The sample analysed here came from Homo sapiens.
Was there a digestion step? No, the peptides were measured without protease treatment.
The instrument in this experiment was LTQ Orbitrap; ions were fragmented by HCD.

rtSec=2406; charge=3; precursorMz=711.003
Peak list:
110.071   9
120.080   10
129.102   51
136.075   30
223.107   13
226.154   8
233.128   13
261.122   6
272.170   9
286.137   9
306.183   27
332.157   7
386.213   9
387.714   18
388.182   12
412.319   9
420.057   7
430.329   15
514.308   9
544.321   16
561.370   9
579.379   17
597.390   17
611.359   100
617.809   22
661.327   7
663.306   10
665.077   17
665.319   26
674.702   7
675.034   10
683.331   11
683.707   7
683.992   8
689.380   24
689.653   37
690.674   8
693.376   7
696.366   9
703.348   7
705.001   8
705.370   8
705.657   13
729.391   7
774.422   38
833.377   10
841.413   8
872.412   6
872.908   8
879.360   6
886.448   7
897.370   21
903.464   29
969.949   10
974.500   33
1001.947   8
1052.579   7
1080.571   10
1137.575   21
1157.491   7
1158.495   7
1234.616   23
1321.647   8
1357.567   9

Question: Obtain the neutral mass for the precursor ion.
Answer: From (m/z − 1.00728) × 3 we get 2129.987 Da.

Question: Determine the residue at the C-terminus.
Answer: That is arginine (R).

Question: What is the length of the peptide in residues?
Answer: Residues: 18.

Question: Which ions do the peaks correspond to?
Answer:
y2 +PR	272.170
y3 +N	386.213
y4 +K	514.308
y5 +P	611.359
y5++	306.183
y6 +Y	774.422
y6++	387.714
y7 +E	903.464
y8 +A	974.500
y10 +PY	1234.616
y10++	617.809
y11 +S	1321.647
y11++	661.327
y14++ +FQM[Oxidation]	872.412
y17++ +SGD	1001.947
b4	388.182
b6 +FQ	663.306
b6++	332.157
b8 +M[Oxidation]S	897.370
b10 +PY	1157.491
b12 +AE	1357.567
y17-CH4SO++	969.949
b8-CH4SO	833.377
b8-H2O	879.360
precursor-H2O+++	705.001
int. PK	226.154
int. PY-CO	233.128
int. PY	261.122
immonium F	120.080
immonium Y	136.075
y14++ M+1	872.908
b10 M+1	1158.495

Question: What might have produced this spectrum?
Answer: KSGDFQM[Oxidation]SPYAEYPKNPR
Assignment confidence: 99%